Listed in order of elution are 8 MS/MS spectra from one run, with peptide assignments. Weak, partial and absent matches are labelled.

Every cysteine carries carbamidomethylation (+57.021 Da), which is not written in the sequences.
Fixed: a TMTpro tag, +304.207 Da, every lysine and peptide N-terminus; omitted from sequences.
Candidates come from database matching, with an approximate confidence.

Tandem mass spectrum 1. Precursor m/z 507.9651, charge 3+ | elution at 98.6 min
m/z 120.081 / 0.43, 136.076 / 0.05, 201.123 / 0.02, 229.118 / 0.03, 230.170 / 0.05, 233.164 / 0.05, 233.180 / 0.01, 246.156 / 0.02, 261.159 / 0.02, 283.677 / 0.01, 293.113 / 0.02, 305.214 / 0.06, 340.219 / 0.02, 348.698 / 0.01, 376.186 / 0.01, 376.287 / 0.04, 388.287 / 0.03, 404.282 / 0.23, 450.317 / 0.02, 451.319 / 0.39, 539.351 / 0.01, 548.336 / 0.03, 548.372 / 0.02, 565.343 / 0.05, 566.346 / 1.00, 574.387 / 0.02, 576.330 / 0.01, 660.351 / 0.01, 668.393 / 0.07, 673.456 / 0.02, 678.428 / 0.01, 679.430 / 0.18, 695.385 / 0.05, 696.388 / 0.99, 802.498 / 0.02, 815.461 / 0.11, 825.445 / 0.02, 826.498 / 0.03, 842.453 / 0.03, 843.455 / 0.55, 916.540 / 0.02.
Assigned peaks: 120.081 = F immonium, 136.076 = Y immonium, 201.123 = internal LD-CO, 229.118 = internal LD, 233.164 = internal FL-CO, 261.159 = internal FL, 283.677 = y2++, 293.113 = internal YE, 305.214 = tag ion, 340.219 = y3++, 376.186 = internal FLD, 376.287 = a1+, 404.282 = b1+, 451.319 = y1+, 539.351 = a2+, 548.336 = y2-H2O+, 566.346 = y2+, 668.393 = a3+, 679.430 = y3+, 696.388 = b3+, 815.461 = a4+, 825.445 = b4-H2O+, 826.498 = y4+, 843.455 = b4+
Plausible peptides:
1) VYEFLDK, 0.99
Modifications: only the fixed ones
Protein: 26S proteasome non-ATPase regulatory subunit 3 (PSMD3, O43242)
Order taken from the database: Y2-E3

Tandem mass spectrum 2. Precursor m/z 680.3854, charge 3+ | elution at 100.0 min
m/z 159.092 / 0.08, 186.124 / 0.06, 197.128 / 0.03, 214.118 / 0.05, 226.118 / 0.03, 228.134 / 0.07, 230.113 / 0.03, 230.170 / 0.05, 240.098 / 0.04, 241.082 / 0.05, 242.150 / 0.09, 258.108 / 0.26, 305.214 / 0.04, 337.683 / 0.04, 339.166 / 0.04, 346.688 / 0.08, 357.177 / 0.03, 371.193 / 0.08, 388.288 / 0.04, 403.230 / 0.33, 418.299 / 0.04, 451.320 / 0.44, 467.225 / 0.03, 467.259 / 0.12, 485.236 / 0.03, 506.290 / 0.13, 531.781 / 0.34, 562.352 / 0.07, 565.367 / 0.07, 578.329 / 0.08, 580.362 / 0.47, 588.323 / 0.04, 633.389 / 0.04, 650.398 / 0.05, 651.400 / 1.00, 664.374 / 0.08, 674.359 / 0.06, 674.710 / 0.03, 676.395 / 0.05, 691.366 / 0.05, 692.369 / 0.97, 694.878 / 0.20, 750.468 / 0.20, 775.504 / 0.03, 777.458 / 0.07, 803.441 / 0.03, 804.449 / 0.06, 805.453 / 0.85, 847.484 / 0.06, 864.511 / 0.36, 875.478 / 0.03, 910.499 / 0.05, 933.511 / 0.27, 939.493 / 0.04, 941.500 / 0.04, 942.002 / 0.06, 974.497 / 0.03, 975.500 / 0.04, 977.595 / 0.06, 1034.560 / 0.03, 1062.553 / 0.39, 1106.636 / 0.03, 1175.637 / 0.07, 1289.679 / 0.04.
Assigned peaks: 159.092 = W immonium, 186.124 = internal NV-CO, 214.118 = internal NV, 228.134 = internal IN, 230.113 = internal QE-CO, 240.098 = internal QE-H2O, 242.150 = internal IQ, 258.108 = internal QE, 305.214 = tag ion, 339.166 = internal EIN-H2O, 357.177 = internal EIN, 371.193 = internal IQE, 451.320 = y1+, 485.236 = internal QEIN, 506.290 = b3+, 562.352 = y2-H2O+, 580.362 = y2+, 633.389 = y3-H2O+, 651.400 = y3+, 664.374 = a4+, 674.359 = b4-H2O+, 674.710 = prec-NH3+++, 692.369 = b4+, 750.468 = y4+, 777.458 = a5+, 805.453 = b5+, 847.484 = y5-NH3+, 864.511 = y5+, 933.511 = b6+, 977.595 = y6+, 1034.560 = a7+, 1062.553 = b7+, 1106.636 = y7+, 1175.637 = b8+, 1289.679 = b9+
Plausible peptides:
1) GGSWIQEINVAEK, 0.99
Modifications: only the fixed ones
Protein: DNA-dependent protein kinase catalytic subunit (PRKDC, P78527)
Order taken from the database: G1-S3

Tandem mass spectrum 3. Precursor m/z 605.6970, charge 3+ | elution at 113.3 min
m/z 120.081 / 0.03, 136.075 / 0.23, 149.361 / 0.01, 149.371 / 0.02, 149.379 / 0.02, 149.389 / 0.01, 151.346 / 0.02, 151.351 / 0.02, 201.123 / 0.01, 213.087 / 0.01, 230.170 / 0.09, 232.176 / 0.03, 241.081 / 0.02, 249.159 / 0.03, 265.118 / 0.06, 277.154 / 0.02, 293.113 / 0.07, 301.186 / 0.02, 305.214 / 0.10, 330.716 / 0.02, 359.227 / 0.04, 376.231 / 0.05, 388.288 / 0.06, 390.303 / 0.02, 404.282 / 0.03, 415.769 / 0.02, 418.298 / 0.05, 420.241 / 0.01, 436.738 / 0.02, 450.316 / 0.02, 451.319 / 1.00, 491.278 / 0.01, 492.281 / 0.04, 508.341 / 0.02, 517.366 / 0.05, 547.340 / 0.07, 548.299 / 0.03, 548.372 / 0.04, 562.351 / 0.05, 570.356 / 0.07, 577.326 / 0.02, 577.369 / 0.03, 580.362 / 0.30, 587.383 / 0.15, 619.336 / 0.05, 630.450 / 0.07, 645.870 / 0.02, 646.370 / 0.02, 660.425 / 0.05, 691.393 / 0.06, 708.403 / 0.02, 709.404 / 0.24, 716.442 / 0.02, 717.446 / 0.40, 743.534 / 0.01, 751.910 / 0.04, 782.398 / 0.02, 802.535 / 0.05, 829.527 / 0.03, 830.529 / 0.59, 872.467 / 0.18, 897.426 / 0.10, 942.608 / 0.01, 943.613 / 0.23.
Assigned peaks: 136.075 = Y immonium, 249.159 = internal LY-CO, 265.118 = internal YE-CO, 277.154 = internal LY, 293.113 = internal YE, 305.214 = tag ion, 390.303 = a1+, 418.298 = b1+, 436.738 = y4++, 451.319 = y1+, 547.340 = b2+, 562.351 = y2-H2O+, 580.362 = y2+, 660.425 = b3+, 691.393 = y3-H2O+, 709.404 = y3+, 717.446 = b4+, 802.535 = a5+, 830.529 = b5+, 872.467 = y4+, 943.613 = b6+
Plausible peptides:
1) IELGLLYEEK, 0.99
Modifications: only the fixed ones
Protein: Myotubularin-related protein 5 (SBF1, O95248)
Order taken from the database: none

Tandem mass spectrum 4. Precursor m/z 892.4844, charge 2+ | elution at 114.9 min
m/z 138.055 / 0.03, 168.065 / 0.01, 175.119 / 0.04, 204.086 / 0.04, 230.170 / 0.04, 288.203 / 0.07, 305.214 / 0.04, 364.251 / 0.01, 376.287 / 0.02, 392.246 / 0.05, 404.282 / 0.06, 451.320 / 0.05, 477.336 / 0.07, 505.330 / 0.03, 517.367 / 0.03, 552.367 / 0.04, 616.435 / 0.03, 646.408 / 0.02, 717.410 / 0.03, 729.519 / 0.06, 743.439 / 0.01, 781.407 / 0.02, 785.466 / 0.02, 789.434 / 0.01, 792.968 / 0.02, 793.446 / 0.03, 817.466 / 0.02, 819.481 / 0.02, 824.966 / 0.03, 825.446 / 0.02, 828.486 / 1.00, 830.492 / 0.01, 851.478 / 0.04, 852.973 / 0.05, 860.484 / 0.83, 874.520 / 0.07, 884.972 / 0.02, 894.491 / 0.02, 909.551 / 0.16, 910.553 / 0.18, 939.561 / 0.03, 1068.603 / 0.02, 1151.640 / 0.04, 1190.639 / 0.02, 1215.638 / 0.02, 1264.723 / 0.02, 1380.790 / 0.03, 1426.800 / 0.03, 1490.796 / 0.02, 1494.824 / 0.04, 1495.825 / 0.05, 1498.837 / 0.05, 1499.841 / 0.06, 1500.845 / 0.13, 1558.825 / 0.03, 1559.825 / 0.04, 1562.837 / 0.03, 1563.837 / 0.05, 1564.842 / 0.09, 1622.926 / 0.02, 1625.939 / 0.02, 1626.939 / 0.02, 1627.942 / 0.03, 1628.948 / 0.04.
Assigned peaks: 175.119 = y1+, 288.203 = y2+, 305.214 = tag ion, 364.251 = a1+, 392.246 = b1+, 477.336 = a2+, 505.330 = b2+, 717.410 = b4-CH4SO+, 743.439 = y6+, 781.407 = b4+, 830.492 = b5-CH4SO+, 860.484 = prec-CH4SO++, 894.491 = b5+, 939.561 = y8-CH4SO+, 1068.603 = y9-CH4SO+, 1190.639 = b8-CH4SO+, 1215.638 = y10-CH4SO+
Plausible peptides:
1) SIM[+15.9949]ELM[+15.9949]NVLELR, 0.90
Modifications: oxidation on M3 and oxidation on M6
Protein: Structural maintenance of chromosomes protein 3 (SMC3, Q9UQE7)
Order taken from the database: M3-E4, N7-E10

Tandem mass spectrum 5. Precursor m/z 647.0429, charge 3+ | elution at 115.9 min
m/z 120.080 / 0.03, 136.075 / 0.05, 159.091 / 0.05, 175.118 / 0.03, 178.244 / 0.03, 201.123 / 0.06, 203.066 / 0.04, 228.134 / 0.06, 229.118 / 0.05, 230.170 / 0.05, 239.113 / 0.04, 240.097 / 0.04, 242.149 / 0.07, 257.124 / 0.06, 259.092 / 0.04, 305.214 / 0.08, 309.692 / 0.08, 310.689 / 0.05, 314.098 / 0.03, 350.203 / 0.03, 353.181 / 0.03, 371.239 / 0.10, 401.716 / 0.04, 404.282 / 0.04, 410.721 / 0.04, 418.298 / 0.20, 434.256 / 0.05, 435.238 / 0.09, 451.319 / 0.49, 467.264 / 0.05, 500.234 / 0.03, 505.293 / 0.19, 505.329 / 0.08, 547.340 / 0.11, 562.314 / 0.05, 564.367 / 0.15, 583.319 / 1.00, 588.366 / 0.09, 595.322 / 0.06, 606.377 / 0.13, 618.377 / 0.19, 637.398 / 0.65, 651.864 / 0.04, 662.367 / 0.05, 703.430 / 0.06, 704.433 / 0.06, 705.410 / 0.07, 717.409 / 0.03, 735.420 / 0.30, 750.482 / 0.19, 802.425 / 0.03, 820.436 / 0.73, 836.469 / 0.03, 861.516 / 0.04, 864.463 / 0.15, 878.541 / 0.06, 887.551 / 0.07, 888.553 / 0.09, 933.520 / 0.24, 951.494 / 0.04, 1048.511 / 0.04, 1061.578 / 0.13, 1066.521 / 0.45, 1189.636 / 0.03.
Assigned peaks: 159.091 = W immonium, 201.123 = internal IS, 203.066 = internal SD, 229.118 = internal DL, 242.149 = internal LQ, 257.124 = internal QQ, 305.214 = tag ion, 310.689 = y2-NH3++, 434.256 = b1+, 451.319 = y1+, 505.293 = b2+, 618.377 = b3+, 637.398 = y2+, 705.410 = b4+, 750.482 = y3+, 802.425 = b5-H2O+, 820.436 = b5+, 861.516 = y4-NH3+, 878.541 = y4+, 933.520 = b6+, 1061.578 = b7+, 1189.636 = b8+
Plausible peptides:
1) EAISDLQQLWK, 0.99
Modifications: only the fixed ones
Protein: Signal recognition particle subunit SRP72 (SRP72, O76094)
Order taken from the database: none

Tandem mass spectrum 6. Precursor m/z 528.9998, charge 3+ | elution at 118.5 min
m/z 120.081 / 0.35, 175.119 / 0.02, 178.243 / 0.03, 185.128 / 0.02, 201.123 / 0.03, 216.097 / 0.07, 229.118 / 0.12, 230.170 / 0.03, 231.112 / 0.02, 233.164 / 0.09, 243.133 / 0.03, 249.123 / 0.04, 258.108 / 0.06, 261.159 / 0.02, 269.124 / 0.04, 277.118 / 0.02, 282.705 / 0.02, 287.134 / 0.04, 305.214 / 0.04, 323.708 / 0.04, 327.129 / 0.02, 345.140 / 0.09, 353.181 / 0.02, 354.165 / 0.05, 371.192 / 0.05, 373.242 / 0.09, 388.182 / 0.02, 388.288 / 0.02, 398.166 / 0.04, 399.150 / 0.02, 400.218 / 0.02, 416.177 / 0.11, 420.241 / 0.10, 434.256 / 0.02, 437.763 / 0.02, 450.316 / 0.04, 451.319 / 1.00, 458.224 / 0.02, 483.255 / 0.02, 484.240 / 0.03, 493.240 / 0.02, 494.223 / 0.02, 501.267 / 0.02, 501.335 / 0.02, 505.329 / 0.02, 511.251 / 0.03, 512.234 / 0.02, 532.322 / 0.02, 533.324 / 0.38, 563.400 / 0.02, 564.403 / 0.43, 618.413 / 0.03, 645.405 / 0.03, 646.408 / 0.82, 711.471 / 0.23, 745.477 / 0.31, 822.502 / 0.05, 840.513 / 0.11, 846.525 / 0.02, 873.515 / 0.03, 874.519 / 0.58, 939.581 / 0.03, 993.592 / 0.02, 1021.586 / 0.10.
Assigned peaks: 120.081 = F immonium, 201.123 = internal VE-CO, 229.118 = internal VE, 233.164 = internal FI-CO, 249.123 = internal EF-CO, 261.159 = internal FI, 277.118 = internal EF, 282.705 = y2++, 305.214 = tag ion, 420.241 = b1+, 451.319 = y1+, 505.329 = a2+, 533.324 = b2+, 564.403 = y2+, 618.413 = a3+, 646.408 = b3+, 711.471 = y3+, 745.477 = b4+, 822.502 = y4-H2O+, 840.513 = y4+, 846.525 = a5+, 874.519 = b5+, 939.581 = y5+, 993.592 = a6+, 1021.586 = b6+
Plausible peptides:
1) DIIVEFIK, 0.99
Modifications: only the fixed ones
Protein: Pre-mRNA-splicing factor 38A (PRPF38A, Q8NAV1)
Order taken from the database: none

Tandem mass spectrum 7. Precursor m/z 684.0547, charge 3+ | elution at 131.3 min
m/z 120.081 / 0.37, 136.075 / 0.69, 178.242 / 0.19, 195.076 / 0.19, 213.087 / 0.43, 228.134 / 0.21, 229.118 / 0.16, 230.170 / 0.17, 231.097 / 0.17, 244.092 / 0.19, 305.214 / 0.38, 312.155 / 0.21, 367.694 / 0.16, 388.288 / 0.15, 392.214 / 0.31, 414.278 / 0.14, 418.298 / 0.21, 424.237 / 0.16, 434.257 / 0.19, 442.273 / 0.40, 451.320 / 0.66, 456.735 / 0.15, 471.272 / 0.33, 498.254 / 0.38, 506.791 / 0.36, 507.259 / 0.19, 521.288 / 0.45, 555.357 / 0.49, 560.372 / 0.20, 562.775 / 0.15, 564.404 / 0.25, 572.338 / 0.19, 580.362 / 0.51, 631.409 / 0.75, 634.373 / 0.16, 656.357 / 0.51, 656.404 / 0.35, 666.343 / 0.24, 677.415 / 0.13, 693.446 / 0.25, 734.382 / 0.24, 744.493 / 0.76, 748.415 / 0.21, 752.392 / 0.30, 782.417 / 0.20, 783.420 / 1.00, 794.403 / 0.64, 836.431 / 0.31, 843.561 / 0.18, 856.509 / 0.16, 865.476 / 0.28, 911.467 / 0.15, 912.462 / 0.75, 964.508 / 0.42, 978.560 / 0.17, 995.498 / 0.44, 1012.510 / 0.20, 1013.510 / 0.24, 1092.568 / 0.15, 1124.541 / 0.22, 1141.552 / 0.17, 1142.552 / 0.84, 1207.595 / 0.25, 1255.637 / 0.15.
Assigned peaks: 120.081 = F immonium, 305.214 = tag ion, 560.372 = b3+, 631.409 = b4+, 744.493 = b5+, 794.403 = y6+, 843.561 = b6+, 964.508 = y8+, 1092.568 = y9+, 1207.595 = y10+
Plausible peptides:
1) VVGALVDQGIFEELTR, 0.90
Modifications: only the fixed ones
Protein: TBC1 domain family member 9B (TBC1D9B, Q66K14)
Order taken from the database: V1-G3, G9-I10, F11-R16

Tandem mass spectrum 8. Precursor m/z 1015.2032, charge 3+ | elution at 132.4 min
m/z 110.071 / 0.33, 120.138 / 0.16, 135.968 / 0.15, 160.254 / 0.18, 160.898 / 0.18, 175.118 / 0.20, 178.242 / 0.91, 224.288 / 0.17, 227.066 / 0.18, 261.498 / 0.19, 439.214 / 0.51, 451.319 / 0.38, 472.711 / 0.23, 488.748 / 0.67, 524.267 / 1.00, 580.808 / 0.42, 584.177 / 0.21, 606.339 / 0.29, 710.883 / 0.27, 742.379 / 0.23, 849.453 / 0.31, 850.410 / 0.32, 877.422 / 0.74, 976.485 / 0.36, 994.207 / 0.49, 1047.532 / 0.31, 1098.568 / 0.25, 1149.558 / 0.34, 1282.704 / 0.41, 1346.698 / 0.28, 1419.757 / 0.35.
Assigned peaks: 110.071 = H immonium, 175.118 = y1+, 742.379 = y13++, 849.453 = b14++, 877.422 = b6+, 976.485 = b7+, 1047.532 = b8+, 1282.704 = y12-CH4SO+, 1346.698 = y12+, 1419.757 = y13-CH4SO+
Plausible peptides:
1) DDEAAAVALSSLIHALDDLDM[+15.9949]VAIVR, 0.60

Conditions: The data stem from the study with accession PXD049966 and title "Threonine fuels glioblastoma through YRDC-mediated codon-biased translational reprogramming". Taxonomy: Homo sapiens. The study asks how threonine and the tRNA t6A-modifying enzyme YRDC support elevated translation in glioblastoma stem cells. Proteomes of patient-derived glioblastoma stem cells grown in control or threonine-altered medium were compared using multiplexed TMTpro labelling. Recorded for this sample: strain: GSC456; material: glioblastoma stem cells; health: glioblastoma; fraction: 04. The protein sample was treated with trypsin for digestion. The spectra come from Orbitrap Fusion Lumos, and fragmentation was by HCD.